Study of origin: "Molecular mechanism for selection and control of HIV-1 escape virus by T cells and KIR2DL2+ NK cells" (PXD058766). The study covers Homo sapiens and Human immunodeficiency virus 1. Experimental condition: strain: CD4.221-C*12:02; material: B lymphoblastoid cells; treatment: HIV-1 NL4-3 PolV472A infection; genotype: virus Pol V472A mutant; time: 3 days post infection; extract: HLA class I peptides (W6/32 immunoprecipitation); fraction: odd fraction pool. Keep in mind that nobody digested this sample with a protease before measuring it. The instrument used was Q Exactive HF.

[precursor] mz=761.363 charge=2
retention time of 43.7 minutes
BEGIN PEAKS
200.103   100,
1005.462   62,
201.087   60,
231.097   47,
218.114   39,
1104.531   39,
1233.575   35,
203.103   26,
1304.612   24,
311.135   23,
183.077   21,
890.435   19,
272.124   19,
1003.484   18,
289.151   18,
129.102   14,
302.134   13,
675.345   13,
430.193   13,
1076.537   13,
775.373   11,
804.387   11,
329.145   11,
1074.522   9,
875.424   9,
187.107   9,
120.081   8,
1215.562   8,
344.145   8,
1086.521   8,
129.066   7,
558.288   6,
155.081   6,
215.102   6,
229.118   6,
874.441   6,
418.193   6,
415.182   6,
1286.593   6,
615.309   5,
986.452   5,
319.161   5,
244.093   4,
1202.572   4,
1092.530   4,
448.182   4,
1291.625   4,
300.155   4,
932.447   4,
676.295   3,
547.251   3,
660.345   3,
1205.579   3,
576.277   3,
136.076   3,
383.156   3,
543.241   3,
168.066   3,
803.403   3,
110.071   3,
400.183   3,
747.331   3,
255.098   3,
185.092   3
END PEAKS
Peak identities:
ion	m/z
y2 +QA	218.114
y3 +A	289.151
y4 +E	418.193
y10	1092.530
y12 +AQ	1291.625
b2 +TE	231.097
b3 +A	302.134
b4 +Q	430.193
b5 +K	558.288
b6 +G	615.309
b8 +FQ	890.435
b9 +D	1005.462
b10 +V	1104.531
b11 +E	1233.575
b12 +A	1304.612
y2-18	200.103
y2-17	201.087
y3-17	272.124
y4-18	400.183
y10-18	1074.522
y11-18	1202.572
b10-18	1086.521
b11-18	1215.562
b12-18	1286.593
a2	203.103
a10	1076.537
a11	1205.579
DV-28 internal	187.107
DV internal	215.102
VE internal	229.118
QD internal	244.093
VEA internal	300.155
EAQ-18 internal	311.135
EAQ internal	329.145
DVE internal	344.145
DVEA internal	415.182
GFQD internal	448.182
F immonium	120.081
Leading candidate: TEAQKGFQDVEAQA
Confidence: 99%
Other contenders: none in contention
Calculated mass: 1520.7107 Da | Bond coverage: 10 of 13 | Order not fixed by the main ion series: T1-E2, F7-Q8, Q13-A14